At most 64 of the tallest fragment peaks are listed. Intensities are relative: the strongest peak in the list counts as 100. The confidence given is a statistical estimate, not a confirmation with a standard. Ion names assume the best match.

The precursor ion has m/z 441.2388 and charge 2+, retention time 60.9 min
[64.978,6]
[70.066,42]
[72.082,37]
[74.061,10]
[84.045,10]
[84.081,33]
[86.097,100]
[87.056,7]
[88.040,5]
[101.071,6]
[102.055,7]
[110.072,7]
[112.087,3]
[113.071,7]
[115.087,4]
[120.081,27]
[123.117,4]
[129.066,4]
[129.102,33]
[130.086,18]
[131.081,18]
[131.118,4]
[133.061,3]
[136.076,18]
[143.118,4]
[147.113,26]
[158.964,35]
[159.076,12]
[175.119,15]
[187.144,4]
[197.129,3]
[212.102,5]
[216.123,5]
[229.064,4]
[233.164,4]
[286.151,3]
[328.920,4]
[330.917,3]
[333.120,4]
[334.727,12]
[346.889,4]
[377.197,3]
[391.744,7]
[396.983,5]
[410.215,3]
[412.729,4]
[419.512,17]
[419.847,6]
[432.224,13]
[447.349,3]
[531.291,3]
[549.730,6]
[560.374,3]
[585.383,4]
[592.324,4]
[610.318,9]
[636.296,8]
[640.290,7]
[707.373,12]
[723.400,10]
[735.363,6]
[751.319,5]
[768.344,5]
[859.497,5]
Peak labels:
* 147.113 = y(1) +K
* 610.318 = y(6)
* 723.400 = y(7) +L
* 412.729 = y(8) 2+ +T
* 159.076 = b(2) +GT
* 636.296 = b(7)
* 735.363 = b(8) +V
* 129.102 = y(1)-H2O
* 130.086 = y(1)-NH3
* 131.081 = a(2)
* 707.373 = a(8)
* 72.082 = immonium V
* 74.061 = immonium T
* 84.081 = immonium K-NH3
* 86.097 = immonium L/I
Ranked matches:
  GTLDAVGVK + a sodium ion in place of a proton (+21.982 Da) (site open) | highly likely, 90%
Measured neutral mass: 880.463 Da

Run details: The analysed material came from Arabidopsis thaliana. The proteins were cleaved with trypsin. Spectra from Q Exactive, fragmentation method HCD.